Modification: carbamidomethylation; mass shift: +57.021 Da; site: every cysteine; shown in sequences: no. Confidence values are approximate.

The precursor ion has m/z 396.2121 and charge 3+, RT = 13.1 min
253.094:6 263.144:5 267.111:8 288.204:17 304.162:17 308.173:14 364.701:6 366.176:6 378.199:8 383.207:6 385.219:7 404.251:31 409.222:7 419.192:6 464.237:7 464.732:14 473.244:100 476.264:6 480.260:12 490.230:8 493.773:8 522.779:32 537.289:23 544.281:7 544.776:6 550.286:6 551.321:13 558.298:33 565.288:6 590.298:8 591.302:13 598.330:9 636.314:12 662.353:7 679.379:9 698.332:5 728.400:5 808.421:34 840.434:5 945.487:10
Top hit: AAVHEQFGVTK (confidence 0.99)
Modified residues: none | Formula: C53H83N15O16 | Theoretical neutral mass: 1185.6142 Da | Share of listed intensity explained: 61%
Annotation:
253.094 6 ?
263.144 5 ?
267.111 8 internal HE
288.204 17 ?
304.162 17 ?
308.173 14 internal AVH
364.701 6 ?
366.176 6 internal VHE
378.199 8 ?
383.207 6 ?
385.219 7 ?
404.251 31 y(4)
409.222 7 ?
419.192 6 ?
464.237 7 y(8)-18(2+)
464.732 14 y(8)-17(2+)
473.244 100 y(8)(2+)
476.264 6 ?
480.260 12 ?
490.230 8 ?
493.773 8 ?
522.779 32 y(9)(2+)
537.289 23 ?
544.281 7 ?
544.776 6 ?
550.286 6 ?
551.321 13 y(5)
558.298 33 y(10)(2+)
565.288 6 ?
590.298 8 ?
591.302 13 ?
598.330 9 ?
636.314 12 b(6)
662.353 7 y(6)-17
679.379 9 y(6)
698.332 5 ?
728.400 5 ?
808.421 34 y(7)
840.434 5 ?
945.487 10 y(8)

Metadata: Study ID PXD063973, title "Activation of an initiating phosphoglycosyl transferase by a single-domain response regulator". The material is from Myxococcus xanthus DK 1622. Conditions of this sample: strain: DK1622 background; material: cells. The proteins underwent trypsin digestion. Precursors were fragmented using HCD; instrument: Orbitrap Exploris 480.